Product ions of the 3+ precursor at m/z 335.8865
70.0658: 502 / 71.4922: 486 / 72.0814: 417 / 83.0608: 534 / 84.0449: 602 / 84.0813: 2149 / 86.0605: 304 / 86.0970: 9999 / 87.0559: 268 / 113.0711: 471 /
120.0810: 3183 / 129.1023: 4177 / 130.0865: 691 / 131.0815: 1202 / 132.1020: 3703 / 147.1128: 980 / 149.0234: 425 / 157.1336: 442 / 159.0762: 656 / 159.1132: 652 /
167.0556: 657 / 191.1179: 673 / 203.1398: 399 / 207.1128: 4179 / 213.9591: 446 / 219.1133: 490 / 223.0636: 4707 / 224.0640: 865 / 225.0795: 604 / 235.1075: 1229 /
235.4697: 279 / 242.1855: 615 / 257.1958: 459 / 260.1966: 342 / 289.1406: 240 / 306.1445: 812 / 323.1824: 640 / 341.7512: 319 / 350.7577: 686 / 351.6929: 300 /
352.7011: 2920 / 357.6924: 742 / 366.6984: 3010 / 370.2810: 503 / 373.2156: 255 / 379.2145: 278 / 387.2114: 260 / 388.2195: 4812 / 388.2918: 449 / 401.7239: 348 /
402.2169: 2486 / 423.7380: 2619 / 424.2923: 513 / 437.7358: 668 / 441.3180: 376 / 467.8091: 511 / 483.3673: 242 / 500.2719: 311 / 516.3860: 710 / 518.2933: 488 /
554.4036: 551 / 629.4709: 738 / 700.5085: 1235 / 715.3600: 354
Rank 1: ASFALKKIK (confidence 0.99)
Elemental formula: C48H84N12O11
Calculated mass: 1004.6383 Da
Precursor error: -0.6 ppm
Backbone bonds with an ion: 8 of 8
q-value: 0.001
Source protein: GTP-binding protein 1 (GTPBP1, O00178)
Taxon: Homo sapiens
Observed mass: 1004.638 Da
Order not fixed by the main ion series: none
Labelled peaks: {"84.0813": "K-NH3 immonium", "86.0970": "L/I immonium", "120.0810": "F immonium", "129.1023": "y1-H2O", "130.0865": "y1-NH3", "131.0815": "a2", "147.1128": "y1", "159.0762": "b2", "242.1855": "y2-H2O", "260.1966": "y2", "306.1445": "b3", "350.7577": "y6(2+)", "370.2810": "y3-H2O", "388.2918": "y3", "424.2923": "y7(2+)", "441.3180": "ALKK internal", "467.8091": "y8(2+)", "483.3673": "LKKI internal", "516.3860": "y4", "629.4709": "y5", "700.5085": "y6"}

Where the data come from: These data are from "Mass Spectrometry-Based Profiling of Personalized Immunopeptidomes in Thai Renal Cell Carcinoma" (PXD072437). The sample was sourced from Homo sapiens. Immunopeptidomes of renal cell carcinoma tumours from 13 patients were profiled to find tumour-specific HLA class I ligands and neoantigens. Patient exome sequencing gave personalised protein databases. Peptides were identified by database search and de novo sequencing, and each tumour's peptides were fractionated and run as a fraction series. Experimental condition: material: kidney tumour tissue; clinical group: renal cell carcinoma; extract: HLA class I immunopeptides (W6/32 immunoprecipitation); fraction: 1. Peptides analyzed as is, no protease digest. What were the spectra measured on? Q Exactive HF.